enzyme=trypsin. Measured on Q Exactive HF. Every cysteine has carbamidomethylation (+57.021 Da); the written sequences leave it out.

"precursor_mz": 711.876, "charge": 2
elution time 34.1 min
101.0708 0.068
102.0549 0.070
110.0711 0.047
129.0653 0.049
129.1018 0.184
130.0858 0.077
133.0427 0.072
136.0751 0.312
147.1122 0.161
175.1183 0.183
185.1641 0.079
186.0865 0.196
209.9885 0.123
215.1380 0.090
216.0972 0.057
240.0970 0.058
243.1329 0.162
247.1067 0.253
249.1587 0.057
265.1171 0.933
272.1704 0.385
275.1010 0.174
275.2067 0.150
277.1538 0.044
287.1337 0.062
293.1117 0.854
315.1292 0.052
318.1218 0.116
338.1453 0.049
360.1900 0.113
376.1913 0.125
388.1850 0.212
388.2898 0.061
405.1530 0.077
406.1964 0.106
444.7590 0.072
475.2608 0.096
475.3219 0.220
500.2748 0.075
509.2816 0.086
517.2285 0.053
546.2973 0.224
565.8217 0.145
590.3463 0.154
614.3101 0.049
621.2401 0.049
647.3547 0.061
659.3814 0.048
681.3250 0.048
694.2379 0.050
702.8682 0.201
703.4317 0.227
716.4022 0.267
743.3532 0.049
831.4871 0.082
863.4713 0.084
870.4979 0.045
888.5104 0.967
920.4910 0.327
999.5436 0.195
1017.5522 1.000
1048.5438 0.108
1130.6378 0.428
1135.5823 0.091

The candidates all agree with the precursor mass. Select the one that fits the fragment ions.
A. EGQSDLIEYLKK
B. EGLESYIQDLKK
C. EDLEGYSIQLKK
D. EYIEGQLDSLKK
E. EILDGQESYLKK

D, that is, EYIEGQLDSLKK.

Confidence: 99%
Fragment annotation: Q immonium at 101.0708, a1 at 102.0549, y1-H2O at 129.1018, y1-NH3 at 130.0858, Y immonium at 136.0751, y1 at 147.1122, int. GQ at 186.0865, int. IE-CO at 215.1380, int. IE at 243.1329, int. YI-CO at 249.1587, a2 at 265.1171, b2-H2O at 275.1010, y2 at 275.2067, int. YI at 277.1538, b2 at 293.1117, int. EGQ at 315.1292, b3-H2O at 388.1850, y3 at 388.2898, b3 at 406.1964, y8^2 at 444.7590, y4 at 475.3219, y9-H2O^2 at 500.2748, y9^2 at 509.2816, b4-H2O at 517.2285, y10^2 at 565.8217, y5 at 590.3463, y11^2 at 647.3547, parent-H2O^2 at 702.8682, y6 at 703.4317, y7 at 831.4871, y8-H2O at 870.4979, y8 at 888.5104, y9-H2O at 999.5436, y9 at 1017.5522, y10 at 1130.6378